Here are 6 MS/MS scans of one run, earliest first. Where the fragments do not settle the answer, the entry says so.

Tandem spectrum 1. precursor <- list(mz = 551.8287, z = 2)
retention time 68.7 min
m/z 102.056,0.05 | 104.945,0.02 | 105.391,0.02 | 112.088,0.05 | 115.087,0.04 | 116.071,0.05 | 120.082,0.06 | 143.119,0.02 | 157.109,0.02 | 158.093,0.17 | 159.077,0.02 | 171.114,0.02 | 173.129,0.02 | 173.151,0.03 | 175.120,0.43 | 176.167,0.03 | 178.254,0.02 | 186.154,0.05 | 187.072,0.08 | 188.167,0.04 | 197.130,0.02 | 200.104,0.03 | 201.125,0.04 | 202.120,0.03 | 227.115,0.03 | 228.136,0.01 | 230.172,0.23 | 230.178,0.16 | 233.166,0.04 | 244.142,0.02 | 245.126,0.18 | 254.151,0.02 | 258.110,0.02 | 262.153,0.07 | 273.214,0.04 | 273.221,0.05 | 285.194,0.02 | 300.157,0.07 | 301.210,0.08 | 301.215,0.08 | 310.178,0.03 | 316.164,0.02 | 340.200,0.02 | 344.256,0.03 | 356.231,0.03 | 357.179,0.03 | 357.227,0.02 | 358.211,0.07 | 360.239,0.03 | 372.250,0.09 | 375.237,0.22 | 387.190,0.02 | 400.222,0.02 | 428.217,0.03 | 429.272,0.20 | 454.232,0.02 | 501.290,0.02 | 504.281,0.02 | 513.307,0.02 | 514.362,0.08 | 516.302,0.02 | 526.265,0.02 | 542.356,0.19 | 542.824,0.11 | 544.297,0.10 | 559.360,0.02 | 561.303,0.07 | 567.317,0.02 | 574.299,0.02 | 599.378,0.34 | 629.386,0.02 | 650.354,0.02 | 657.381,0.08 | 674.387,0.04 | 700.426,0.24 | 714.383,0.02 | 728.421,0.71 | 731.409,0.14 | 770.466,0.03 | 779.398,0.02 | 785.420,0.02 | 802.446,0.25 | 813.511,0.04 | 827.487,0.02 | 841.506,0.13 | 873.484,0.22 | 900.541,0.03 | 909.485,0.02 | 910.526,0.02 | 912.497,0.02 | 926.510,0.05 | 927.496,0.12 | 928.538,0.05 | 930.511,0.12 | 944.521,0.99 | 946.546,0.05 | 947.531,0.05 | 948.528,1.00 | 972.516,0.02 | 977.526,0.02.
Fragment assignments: imm. E = 102.056; imm. R-NH3 = 112.088; y(1)-H2O = 157.109; y(1)-NH3 = 158.093; y(1) = 175.120; whole tag = 230.172; a(1) = 273.214; b(1) = 301.210; y(3)-NH3 = 316.164; a(4) = 516.302; p-H2O++ = 542.824; b(4) = 544.297; y(5) = 559.360; a(5) = 629.386; b(5) = 657.381; b(6) = 770.466; y(8)-NH3 = 785.420; y(8) = 802.446; b(7) = 827.487; a(8) = 900.541; b(8)-H2O = 910.526; b(8) = 928.538
Peptide call: [TMT6plex]-AGGELLGTR
Probability correct: 55%
Runners-up: [TMT6plex]-GAGELLGTR (20%)
The order of two neighbouring residues is in doubt.
Measured neutral mass: 1101.643 Da

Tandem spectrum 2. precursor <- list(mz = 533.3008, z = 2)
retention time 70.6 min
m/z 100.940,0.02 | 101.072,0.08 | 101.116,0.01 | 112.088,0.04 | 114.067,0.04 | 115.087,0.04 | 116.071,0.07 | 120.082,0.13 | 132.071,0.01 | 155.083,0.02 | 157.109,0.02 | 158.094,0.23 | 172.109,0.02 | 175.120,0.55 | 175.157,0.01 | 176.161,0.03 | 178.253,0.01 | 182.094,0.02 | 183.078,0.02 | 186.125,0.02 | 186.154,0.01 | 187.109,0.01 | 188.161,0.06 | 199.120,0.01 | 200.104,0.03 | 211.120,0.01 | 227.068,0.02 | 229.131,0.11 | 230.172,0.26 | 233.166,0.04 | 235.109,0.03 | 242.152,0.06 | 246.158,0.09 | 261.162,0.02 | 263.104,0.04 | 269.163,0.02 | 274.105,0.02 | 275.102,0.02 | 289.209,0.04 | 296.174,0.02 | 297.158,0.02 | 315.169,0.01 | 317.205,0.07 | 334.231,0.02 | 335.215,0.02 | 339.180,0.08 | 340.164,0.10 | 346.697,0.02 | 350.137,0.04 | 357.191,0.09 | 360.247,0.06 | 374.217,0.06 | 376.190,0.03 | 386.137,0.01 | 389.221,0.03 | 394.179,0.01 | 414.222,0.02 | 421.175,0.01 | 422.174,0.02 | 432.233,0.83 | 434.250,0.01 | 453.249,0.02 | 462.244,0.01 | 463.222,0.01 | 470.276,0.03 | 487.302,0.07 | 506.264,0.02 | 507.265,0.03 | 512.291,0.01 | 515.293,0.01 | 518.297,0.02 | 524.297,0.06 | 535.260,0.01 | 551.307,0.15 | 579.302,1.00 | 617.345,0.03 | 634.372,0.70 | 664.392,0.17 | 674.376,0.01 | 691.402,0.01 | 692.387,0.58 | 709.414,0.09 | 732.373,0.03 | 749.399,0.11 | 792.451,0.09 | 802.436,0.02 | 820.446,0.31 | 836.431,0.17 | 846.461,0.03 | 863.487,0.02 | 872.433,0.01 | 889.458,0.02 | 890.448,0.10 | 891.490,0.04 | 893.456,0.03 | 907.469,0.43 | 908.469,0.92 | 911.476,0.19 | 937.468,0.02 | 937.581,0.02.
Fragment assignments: imm. Q = 101.072; imm. R-NH3 = 112.088; imm. F = 120.082; y(1)-H2O = 157.109; y(1)-NH3 = 158.094; int(QA-CO) = 172.109; y(1) = 175.120; int(QA) = 200.104; y(2)-NH3 = 229.131; whole tag = 230.172; int(FL-CO) = 233.166; int(DF-CO) = 235.109; int(LQ) = 242.152; y(2) = 246.158; int(FL) = 261.162; int(DF) = 263.104; a(1) = 289.209; b(1) = 317.205; y(3)-NH3 = 357.191; y(3) = 374.217; int(DFL) = 376.190; int(FLQ) = 389.221; b(2)-H2O = 414.222; b(2) = 432.233; y(4)-NH3 = 470.276; y(4) = 487.302; p-H2O++ = 524.297; a(3) = 551.307; b(3) = 579.302; y(5)-NH3 = 617.345; y(5) = 634.372; a(4) = 664.392; b(4)-H2O = 674.376; b(4) = 692.387; y(6)-NH3 = 732.373; y(6) = 749.399; a(5) = 792.451; b(5)-H2O = 802.436; b(5) = 820.446; a(6) = 863.487; b(6) = 891.490
Peptide call: [TMT6plex]-SDFLQAR
Probability correct: 99%
Mass error: +5.0 ppm; Measured neutral mass: 1064.587 Da

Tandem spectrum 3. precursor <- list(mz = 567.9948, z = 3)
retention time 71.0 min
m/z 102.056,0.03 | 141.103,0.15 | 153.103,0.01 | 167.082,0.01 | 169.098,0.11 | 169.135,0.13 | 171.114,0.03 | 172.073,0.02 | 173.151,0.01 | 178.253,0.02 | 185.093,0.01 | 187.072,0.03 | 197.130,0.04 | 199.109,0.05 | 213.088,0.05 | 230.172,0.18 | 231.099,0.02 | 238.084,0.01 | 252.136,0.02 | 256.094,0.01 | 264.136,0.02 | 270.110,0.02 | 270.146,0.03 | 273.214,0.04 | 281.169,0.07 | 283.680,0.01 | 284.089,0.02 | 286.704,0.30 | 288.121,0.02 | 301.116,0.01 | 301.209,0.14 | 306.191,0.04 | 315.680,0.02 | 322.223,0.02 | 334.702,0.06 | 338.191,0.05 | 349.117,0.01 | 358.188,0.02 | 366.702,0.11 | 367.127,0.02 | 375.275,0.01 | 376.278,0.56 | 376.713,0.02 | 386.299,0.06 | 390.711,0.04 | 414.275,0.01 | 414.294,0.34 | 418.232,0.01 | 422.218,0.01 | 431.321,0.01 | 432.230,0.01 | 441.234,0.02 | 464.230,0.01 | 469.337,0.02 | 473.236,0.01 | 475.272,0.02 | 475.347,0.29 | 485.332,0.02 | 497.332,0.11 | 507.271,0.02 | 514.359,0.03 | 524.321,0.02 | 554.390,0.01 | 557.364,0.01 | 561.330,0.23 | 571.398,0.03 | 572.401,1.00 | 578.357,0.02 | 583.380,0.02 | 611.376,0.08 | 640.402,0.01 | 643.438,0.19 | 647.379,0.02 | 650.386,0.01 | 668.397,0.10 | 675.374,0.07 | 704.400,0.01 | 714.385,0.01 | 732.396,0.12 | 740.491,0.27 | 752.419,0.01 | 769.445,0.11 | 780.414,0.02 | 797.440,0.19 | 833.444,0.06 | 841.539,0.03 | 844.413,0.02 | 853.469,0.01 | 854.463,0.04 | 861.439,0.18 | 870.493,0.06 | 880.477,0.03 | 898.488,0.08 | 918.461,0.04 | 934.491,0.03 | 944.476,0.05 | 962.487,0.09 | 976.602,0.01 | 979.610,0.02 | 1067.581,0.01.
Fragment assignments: imm. E = 102.056; int(PA-CO) = 141.103; int(PA) = 169.098; int(PV-CO) = 169.135; int(TP-CO) = 171.114; int(NG) = 172.073; int(GE) = 187.072; int(PV) = 197.130; int(TP) = 199.109; int(ET-H2O) = 213.088; whole tag = 230.172; int(ET) = 231.099; int(TPA-H2O) = 252.136; int(GET-H2O) = 270.110; int(TPA) = 270.146; a(1) = 273.214; y(3)++ = 286.704; int(GET) = 288.121; int(NGE) = 301.116; b(1) = 301.209; y(4)++ = 322.223; y(1) = 376.278; a(2) = 386.299; b(2) = 414.294; y(2) = 475.347; b(3)-CH4SO = 497.332; y(3)-H2O = 554.390; b(3) = 561.330; y(3) = 572.401; b(4)-CH4SO = 611.376; y(4) = 643.438; a(4) = 647.379; b(5)-CH4SO = 668.397; b(4) = 675.374; a(5) = 704.400; b(5)-H2O = 714.385; b(5) = 732.396; y(5) = 740.491; b(6)-CH4SO = 797.440; a(6) = 833.444; y(6) = 841.539; b(6)-NH3 = 844.413; b(6) = 861.439; b(7)-CH4SO = 898.488; a(7) = 934.491; b(7)-H2O = 944.476; b(7) = 962.487
Peptide call: [TMT6plex]-ALM[Oxidation]NGETPAPVK[TMT6plex]
Probability correct: 50%
Runners-up: [TMT6plex]-AIM[Oxidation]NGETPAPVK[TMT6plex] (50%)
I/L variants: identical fragment masses.
Measured neutral mass: 1700.963 Da

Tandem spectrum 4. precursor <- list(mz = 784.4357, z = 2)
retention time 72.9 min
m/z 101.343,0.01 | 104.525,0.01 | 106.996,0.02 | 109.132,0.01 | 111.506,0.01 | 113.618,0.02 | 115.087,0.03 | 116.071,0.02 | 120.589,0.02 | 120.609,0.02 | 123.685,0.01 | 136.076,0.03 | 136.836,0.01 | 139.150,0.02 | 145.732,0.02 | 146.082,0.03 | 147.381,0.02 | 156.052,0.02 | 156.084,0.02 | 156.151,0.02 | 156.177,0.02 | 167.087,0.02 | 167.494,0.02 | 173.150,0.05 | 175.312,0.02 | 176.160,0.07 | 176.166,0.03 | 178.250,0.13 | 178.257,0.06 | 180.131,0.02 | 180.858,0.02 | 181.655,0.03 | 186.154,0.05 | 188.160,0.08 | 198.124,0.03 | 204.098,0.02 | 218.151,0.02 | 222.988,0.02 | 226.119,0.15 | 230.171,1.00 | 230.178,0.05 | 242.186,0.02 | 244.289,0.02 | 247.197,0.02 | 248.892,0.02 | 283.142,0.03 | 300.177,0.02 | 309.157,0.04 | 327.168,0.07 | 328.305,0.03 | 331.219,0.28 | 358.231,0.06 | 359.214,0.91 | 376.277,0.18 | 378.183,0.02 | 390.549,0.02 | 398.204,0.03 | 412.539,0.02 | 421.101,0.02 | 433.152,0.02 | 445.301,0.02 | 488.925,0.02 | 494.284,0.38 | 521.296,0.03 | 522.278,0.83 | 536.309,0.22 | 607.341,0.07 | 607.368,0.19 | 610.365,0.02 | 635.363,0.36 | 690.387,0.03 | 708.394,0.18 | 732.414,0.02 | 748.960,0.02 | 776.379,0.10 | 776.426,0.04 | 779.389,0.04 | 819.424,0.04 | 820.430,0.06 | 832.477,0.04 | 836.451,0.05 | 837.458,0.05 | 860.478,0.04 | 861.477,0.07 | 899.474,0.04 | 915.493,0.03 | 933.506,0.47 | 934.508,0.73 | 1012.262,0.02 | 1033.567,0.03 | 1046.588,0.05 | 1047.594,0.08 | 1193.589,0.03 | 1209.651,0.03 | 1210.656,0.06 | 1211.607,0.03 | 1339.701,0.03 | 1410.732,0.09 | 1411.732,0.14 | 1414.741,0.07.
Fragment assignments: imm. Y = 136.076; int(PQ-CO) = 198.124; int(PQ) = 226.119; whole tag = 230.171; int(PQT-H2O) = 309.157; int(PQT) = 327.168; a(1) = 331.219; b(1) = 359.214; y(1) = 376.277; int(PQTA) = 398.204; a(2) = 494.284; b(2) = 522.278; y(2) = 536.309; y(3) = 607.341; a(3) = 607.368; b(3) = 635.363; y(4)-H2O = 690.387; y(4) = 708.394; b(4) = 732.414; y(5)-NH3 = 819.424; a(5) = 832.477; y(5) = 836.451; y(5) iso1 = 837.458; b(5) = 860.478; y(6)-H2O = 915.493; y(6) = 933.506; y(7) = 1046.588; y(8) = 1209.651
Peptide call: [TMT6plex]-EYLPQTAC[Carbamidomethyl]K[TMT6plex]
Probability correct: 99%
Mass error: +5.5 ppm; Measured neutral mass: 1566.857 Da

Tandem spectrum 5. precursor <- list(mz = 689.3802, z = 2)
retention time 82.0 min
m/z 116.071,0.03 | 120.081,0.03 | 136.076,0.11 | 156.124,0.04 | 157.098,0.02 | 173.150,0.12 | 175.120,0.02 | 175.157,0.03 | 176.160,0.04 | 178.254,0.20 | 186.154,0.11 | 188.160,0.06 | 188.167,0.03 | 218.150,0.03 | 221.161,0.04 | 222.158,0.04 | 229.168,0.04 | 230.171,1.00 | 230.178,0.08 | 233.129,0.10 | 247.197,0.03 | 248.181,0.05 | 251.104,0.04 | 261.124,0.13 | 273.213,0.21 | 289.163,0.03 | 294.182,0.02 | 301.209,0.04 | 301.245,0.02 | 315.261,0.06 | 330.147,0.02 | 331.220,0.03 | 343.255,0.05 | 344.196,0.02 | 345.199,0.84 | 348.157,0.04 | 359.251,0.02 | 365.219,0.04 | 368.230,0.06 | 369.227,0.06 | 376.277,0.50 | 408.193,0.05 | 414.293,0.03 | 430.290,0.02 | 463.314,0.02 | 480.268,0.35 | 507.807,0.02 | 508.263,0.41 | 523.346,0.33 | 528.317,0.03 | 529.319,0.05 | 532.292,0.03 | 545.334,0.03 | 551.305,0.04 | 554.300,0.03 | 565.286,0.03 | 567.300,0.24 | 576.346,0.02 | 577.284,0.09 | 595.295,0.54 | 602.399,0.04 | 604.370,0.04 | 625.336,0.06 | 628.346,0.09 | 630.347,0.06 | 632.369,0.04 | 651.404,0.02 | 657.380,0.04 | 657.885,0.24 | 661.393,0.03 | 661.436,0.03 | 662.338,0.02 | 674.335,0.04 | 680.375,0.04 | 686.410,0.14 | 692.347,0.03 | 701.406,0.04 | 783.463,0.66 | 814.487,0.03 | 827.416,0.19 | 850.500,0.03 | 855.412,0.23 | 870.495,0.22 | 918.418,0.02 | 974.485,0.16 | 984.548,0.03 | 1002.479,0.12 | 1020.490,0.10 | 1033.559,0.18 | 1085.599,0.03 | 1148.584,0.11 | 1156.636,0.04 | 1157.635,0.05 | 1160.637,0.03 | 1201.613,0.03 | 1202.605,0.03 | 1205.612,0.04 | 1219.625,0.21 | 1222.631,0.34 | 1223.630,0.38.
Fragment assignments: imm. F = 120.081; imm. Y = 136.076; whole tag = 230.171; int(PY-CO) = 233.129; int(YS) = 251.104; int(PY) = 261.124; int(YSP-H2O) = 330.147; b(1) = 345.199; int(YSP) = 348.157; y(1)-NH3 = 359.251; y(1) = 376.277; int(PYF) = 408.193; a(2) = 480.268; b(2) = 508.263; y(2) = 523.346; a(3) = 567.300; b(3)-H2O = 577.284; b(3) = 595.295; b(4)-H2O = 674.335; p-H2O++ = 680.375; y(3) = 686.410; b(4) = 692.347; y(4) = 783.463; a(5) = 827.416; b(5) = 855.412; y(5) = 870.495; a(6) = 974.485; b(6) = 1002.479; y(6) = 1033.559
Peptide call: [TMT6plex]-DYSPYFK[TMT6plex]
Probability correct: 99%
Mass error: +5.5 ppm; Measured neutral mass: 1376.746 Da

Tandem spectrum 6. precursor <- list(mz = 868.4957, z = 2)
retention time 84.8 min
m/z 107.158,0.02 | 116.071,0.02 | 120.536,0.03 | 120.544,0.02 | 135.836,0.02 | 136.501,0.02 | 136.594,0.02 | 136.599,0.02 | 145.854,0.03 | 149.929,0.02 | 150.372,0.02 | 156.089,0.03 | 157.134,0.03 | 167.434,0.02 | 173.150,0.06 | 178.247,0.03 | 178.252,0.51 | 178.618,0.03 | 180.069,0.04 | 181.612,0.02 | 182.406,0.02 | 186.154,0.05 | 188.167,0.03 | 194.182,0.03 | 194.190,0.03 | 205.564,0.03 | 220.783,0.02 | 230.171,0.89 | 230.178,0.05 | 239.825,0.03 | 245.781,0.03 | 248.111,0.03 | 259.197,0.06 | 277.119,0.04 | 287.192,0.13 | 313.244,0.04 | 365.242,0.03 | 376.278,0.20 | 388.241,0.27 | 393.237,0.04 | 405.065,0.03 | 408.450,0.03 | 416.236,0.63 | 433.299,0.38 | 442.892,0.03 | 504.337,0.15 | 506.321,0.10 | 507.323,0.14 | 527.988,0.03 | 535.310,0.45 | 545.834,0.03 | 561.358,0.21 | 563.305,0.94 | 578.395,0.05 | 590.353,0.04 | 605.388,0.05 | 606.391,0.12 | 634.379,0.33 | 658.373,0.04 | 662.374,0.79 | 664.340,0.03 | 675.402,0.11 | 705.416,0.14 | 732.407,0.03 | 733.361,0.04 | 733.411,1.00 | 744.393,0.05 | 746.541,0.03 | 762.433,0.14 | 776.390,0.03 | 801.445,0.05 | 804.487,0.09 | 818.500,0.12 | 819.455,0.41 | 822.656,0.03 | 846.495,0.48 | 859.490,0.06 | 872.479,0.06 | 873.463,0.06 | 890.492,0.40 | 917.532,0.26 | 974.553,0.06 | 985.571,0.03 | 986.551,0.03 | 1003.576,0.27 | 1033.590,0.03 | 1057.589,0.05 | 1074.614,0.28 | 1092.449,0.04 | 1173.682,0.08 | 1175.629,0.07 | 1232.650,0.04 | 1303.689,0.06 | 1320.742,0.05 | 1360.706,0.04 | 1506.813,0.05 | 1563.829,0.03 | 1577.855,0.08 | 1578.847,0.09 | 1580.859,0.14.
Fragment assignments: whole tag = 230.171; a(1) = 259.197; int(EF) = 277.119; b(1) = 287.192; y(1) = 376.278; a(2) = 388.241; b(2) = 416.236; y(2) = 433.299; y(3) = 504.337; a(3) = 535.310; y(4) = 561.358; b(3) = 563.305; a(4) = 634.379; y(5)-NH3 = 658.373; b(4) = 662.374; y(5) = 675.402; a(5) = 705.416; b(5) = 733.411; y(6) = 762.433; y(7)-H2O = 801.445; a(6) = 818.500; y(7) = 819.455; b(6) = 846.495; p-H2O++ = 859.490; y(8)-H2O = 872.479; y(8)-NH3 = 873.463; y(8) = 890.492; b(7) = 917.532; b(8) = 974.553; y(9)-H2O = 985.571; y(9)-NH3 = 986.551; y(9) = 1003.576; y(10)-NH3 = 1057.589; y(10) = 1074.614; y(11) = 1173.682; b(10) = 1175.629; b(11) = 1232.650; b(12) = 1303.689; y(12) = 1320.742; b(13) = 1360.706
Peptide call: [TMT6plex]-GEFVALAGSNGAGK[TMT6plex]
Probability correct: 99%
Mass error: +5.7 ppm; Measured neutral mass: 1734.977 Da

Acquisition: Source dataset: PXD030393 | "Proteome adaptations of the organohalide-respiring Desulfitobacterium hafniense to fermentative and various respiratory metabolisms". Organism of origin: Desulfitobacterium hafniense DCB-2. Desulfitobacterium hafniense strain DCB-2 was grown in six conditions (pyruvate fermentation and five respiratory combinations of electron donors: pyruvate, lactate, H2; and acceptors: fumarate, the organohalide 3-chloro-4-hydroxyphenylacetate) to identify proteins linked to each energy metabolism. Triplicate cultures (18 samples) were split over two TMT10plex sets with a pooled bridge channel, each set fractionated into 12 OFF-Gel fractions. Proteolytic enzyme: trypsin. Instrument = Orbitrap Fusion Lumos; fragmentation = HCD.